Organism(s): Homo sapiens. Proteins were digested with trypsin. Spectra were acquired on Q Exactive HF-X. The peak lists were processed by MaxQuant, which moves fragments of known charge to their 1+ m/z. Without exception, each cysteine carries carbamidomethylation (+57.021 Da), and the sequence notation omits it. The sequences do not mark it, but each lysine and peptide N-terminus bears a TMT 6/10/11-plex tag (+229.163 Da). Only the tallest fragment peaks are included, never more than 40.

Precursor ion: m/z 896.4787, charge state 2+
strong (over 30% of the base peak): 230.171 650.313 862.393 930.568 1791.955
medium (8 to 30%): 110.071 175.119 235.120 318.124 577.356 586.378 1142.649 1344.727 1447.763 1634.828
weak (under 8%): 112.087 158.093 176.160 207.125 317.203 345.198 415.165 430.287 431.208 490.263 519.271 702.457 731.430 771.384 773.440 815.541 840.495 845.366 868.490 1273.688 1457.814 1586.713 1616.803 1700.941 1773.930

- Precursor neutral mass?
  From (m/z − 1.00728) × 2 we get 1790.943 Da.

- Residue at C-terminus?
  Arginine (R).

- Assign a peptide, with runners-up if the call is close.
  1) DKLDPDMALCR (prob. 0.99)

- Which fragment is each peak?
  862.393 (y(7)) | 930.568 (b(4)) | 1791.955 (prec) | 650.313 (y(5)) | 230.171 (intact tag) | 1142.649 (b(6)) | 175.119 (y(1)) | 1447.763 (y(10)) | 1344.727 (b(8)) | 586.378 (KLD internal) | 318.124 (y(2)-NH3) | 1273.688 (b(7)) | 345.198 (b(1)) | 702.457 (b(2)) | 815.541 (b(3)) | 431.208 (y(3)-NH3) | 845.366 (y(7)-NH3) | 415.165 (PDMA internal) | 1457.814 (b(9)) | 158.093 (y(1)-NH3) | 317.203 (a(1)) | 519.271 (y(4)) | 112.087 (immonium R-NH3)

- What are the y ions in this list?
  y1, y4, y5, y7 and y10.